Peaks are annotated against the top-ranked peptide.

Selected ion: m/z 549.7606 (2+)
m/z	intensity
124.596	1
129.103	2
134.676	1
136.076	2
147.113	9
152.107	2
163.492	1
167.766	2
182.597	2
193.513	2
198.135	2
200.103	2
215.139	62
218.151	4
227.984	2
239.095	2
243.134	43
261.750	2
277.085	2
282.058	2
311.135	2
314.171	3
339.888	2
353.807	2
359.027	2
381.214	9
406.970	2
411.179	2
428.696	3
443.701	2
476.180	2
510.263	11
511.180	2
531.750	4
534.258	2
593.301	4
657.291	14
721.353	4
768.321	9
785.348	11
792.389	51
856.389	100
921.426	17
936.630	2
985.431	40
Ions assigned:
- 147.113: y1
- 218.151: y2
- 381.214: y3
- 657.291: y5
- 785.348: y6
- 856.389: y7
- 428.696: y7++
- 985.431: y8
- 243.134: b2
- 314.171: b3
- 129.103: y1-H2O
- 721.353: y6-CH4SO
- 768.321: y6-NH3
- 792.389: y7-CH4SO
- 215.139: a2
- 200.103: AQ internal
- 277.085: M[Oxidation]E internal
- 476.180: EAQM[Oxidation] internal
- 136.076: immonium Y
Potential peptides:
#1 LEAQM[Oxidation]EYAK [0.99]
Modified residues: oxidation on M5
Formula: C47H75N11O17S
Calculated mass: 1097.5063 Da
Error: +0.3 ppm
Intensity explained: 83%
Bonds covered: 7 of 8
Measured neutral mass: 1097.507 Da

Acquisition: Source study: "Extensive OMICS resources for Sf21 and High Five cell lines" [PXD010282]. Organisms in this study: Spodoptera frugiperda and Trichoplusia ni. The sample: strain: High Five; material: cells; extract: tryptic peptides, high pH reversed-phase prefractionated; method: MaxQuant Andromeda peak list, HCD FTMS. The peptides result from digestion with trypsin. Fragment peaks have been charge-reduced to 1+ wherever their charge could be determined.